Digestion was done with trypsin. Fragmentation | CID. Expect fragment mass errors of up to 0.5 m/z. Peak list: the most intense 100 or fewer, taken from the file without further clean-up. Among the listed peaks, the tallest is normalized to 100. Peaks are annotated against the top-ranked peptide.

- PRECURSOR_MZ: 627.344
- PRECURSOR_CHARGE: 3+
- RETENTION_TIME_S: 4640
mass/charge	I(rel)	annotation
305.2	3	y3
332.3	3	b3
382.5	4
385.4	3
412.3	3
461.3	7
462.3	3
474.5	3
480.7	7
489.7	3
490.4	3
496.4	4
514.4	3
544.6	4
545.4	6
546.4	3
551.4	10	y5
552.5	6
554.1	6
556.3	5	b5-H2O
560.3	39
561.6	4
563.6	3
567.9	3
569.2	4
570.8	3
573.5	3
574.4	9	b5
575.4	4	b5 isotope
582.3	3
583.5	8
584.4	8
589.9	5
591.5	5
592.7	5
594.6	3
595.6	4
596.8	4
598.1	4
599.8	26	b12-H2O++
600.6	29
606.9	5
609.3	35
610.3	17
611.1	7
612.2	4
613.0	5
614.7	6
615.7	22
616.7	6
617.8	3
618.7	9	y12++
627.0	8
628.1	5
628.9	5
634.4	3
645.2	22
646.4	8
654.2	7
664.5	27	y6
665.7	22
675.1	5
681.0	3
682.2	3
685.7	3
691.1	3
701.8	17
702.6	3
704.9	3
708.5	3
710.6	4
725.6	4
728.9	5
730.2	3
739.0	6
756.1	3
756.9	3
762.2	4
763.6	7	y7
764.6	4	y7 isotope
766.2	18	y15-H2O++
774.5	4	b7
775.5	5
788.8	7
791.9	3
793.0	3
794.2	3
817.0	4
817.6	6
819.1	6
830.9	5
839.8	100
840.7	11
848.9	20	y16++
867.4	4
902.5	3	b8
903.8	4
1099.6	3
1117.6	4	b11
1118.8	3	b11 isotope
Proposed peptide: AIFEIAEQGGTVLFVGTK
Estimated probability: 99%
Modified residues: none; Share of listed intensity explained: 20%; Bonds covered: 10 of 17; Taxon: Butyrivibrio fibrisolvens; Precursor neutral mass: 1879.010 Da